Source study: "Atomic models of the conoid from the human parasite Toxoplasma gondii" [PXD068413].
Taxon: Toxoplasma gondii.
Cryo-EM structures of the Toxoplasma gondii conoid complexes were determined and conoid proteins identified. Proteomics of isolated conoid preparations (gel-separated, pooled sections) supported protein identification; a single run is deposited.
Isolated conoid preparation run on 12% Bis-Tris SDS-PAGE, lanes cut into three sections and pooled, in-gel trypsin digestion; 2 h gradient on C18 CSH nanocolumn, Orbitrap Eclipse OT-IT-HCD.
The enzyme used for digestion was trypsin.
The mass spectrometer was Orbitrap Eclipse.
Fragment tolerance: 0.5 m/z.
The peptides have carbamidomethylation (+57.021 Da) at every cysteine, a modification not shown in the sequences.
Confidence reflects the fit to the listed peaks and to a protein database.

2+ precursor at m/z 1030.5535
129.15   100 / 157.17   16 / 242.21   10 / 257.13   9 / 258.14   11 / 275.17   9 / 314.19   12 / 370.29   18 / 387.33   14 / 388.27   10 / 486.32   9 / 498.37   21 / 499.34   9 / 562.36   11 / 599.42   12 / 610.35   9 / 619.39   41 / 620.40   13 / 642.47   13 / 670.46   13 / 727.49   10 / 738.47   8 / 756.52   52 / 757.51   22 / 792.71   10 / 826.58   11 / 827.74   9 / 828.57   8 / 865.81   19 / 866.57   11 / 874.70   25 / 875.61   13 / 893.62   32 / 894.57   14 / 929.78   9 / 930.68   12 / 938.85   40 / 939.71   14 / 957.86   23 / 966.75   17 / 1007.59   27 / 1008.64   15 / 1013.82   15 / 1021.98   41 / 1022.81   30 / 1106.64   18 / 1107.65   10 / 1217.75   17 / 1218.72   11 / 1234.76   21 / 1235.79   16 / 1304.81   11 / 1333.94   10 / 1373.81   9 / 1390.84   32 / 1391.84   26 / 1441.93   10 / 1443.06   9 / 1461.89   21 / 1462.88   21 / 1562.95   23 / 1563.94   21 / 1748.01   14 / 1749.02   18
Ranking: {"ALKGQTAGVQVNHHGSSLQK": "secure"}
Mods: none | Precursor error: +0.1 ppm | Matched intensity: 77% | Backbone bonds with an ion: 15 of 19 | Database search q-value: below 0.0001 | Species: Toxoplasma gondii
Fragment matches:
275.17: y2
562.36: y5
619.39: y6
756.52: y7
893.62: y8
1007.59: y9
1106.64: y10
1234.76: y11
1333.94: y12
1390.84: y13
1461.89: y14
1562.95: y15
1748.01: y17
874.70: y17^2
938.85: y18^2
370.29: b4
498.37: b5
599.42: b6
670.46: b7
727.49: b8
826.58: b9
1304.81: b13
1441.93: b14
129.15: y1-H2O
738.47: y7-H2O
1217.75: y11-NH3
1373.81: y13-NH3
929.78: y18-H2O^2
157.17: a2
642.47: a7
1021.98: prec-H2O^2
499.34: b5 iso1
620.40: y6 iso1
757.51: y7 iso1
894.57: y8 iso1
1008.64: y9 iso1
1107.65: y10 iso1
1218.72: y11-NH3 iso1
1235.79: y11 iso1
1391.84: y13 iso1
1443.06: b14 iso1
1462.88: y14 iso1
1563.94: y15 iso1
1749.02: y17 iso1